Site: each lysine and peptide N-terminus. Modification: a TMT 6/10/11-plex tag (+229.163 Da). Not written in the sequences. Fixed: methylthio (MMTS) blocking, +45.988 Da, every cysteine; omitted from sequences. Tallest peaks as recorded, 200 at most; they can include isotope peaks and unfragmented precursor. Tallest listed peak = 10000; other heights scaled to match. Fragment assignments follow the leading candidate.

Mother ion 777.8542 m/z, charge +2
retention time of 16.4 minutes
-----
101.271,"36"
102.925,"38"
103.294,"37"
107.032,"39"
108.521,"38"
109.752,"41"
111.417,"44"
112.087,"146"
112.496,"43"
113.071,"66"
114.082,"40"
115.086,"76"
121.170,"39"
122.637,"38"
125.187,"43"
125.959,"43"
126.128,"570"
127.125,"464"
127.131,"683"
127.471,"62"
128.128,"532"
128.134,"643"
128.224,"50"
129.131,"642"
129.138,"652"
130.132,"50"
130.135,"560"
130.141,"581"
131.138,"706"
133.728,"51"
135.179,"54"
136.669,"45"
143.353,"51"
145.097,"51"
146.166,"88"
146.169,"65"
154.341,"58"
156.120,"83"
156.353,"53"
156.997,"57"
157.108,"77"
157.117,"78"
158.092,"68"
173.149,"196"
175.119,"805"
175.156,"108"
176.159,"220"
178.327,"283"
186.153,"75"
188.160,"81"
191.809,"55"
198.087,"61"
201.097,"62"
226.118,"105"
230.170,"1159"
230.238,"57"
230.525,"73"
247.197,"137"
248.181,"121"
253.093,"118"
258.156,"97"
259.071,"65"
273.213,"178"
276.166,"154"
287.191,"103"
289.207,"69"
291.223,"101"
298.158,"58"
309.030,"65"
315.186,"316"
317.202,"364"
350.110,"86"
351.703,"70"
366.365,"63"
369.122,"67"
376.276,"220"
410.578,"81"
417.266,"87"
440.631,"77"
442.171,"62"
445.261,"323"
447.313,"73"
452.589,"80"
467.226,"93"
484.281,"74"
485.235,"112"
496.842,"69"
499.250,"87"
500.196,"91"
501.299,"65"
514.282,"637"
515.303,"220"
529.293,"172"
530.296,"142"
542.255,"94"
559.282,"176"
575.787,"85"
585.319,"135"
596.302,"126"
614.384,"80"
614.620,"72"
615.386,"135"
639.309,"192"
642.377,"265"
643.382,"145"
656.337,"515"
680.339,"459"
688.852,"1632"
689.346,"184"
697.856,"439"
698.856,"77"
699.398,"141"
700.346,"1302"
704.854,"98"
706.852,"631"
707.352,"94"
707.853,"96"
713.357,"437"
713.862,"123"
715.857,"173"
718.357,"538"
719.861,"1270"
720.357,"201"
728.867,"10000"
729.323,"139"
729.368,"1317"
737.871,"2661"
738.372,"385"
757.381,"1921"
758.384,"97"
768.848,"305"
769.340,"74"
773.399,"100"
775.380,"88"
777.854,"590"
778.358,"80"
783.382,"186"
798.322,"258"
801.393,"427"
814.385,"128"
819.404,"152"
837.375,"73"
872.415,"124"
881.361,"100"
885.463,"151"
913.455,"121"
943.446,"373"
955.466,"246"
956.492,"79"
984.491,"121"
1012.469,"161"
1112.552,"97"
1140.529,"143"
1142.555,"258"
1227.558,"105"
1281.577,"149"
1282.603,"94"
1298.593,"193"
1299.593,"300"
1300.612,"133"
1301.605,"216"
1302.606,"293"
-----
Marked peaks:
y1 +R: 175.119
y5: 559.282
y6 +P: 656.337
y7 +T: 757.381
y8 +D: 872.415
y9 +A: 943.446
b1 +S: 317.202
b2 +Q: 445.261
b5 +S(+79.97)AD: 798.322
y1-H2O: 157.108
y1-NH3: 158.092
y4-NH3: 485.235
y5-NH3: 542.255
y6-NH3: 639.309
y10-H3PO4: 1012.469
y11-H3PO4: 1140.529
b3-H3PO4: 514.282
b4-H3PO4: 585.319
b5-H3PO4: 700.346
b6-H3PO4: 801.393
b6-H2O: 881.361
b8-H3PO4: 955.466
b11-H3PO4: 1282.603
a1: 289.207
a2: 417.266
precursor-H3PO4++: 728.867
precursor-H2O++: 768.848
precursor-NH3++: 769.340
precursor++: 777.854
imm R-NH3: 112.087
whole tag: 230.170
reporter ion: 126.128
reporter ion: 127.125
reporter ion: 127.131
reporter ion: 128.128
reporter ion: 128.134
reporter ion: 129.131
reporter ion: 129.138
reporter ion: 130.132
reporter ion: 130.135
reporter ion: 130.141
reporter ion: 131.138
precursor-H3PO4++ isotope: 729.368
y7 isotope: 758.384
precursor++ isotope: 778.358
Call: SQS(+79.97)ADTPGPTER (confidence 99%)
Monoisotopic mass: 1553.6926 Da
Matched intensity: 59%
Bonds covered: 8 of 11
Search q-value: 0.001
Source protein: Homer protein homolog 3 (Homer3, Q99JP6)
Species: Mus musculus
Neutral mass: 1553.694 Da

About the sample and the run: Species of origin: Mus musculus. The sample: strain: C57BL/6J; material: quadriceps muscle; extract: TiO2 phosphopeptide enrichment (acetyl-lysine flow-through); sex: male; mixed groups: young, aged, aged + Corylin, pooled reference. Protein cleavage by trypsin. Run on Orbitrap Fusion Lumos.